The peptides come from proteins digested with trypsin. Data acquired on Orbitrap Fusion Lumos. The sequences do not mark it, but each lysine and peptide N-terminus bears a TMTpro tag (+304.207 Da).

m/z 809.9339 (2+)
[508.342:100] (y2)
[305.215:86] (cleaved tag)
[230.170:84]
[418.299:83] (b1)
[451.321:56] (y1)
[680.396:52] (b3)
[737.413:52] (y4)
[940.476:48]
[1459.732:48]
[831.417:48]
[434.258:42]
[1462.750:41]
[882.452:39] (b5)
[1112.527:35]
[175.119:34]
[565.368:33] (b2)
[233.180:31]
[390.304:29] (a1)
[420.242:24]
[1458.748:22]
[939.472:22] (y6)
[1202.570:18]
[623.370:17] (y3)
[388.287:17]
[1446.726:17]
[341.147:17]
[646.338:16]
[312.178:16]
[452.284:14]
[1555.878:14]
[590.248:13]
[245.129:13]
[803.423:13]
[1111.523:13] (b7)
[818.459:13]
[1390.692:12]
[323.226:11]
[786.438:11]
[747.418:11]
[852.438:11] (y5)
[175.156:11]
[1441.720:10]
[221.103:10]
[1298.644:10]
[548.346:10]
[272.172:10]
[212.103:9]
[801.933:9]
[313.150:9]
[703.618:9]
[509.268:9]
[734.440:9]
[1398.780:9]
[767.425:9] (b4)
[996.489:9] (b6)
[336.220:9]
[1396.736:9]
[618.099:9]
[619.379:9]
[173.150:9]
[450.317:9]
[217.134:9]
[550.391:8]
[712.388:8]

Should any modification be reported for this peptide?
Yes. Modification entry: deamidation on N5.

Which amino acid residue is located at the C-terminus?
Lysine, i.e. K.

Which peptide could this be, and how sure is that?
- LFDSN[Deamidated]NDGK	0.99

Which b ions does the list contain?
b1, b2, b3, b4, b5, b6 and b7.

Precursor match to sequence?
The m/z should be 809.9320 in theory, so the error is +2.3 ppm.

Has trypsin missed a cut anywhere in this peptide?
None present.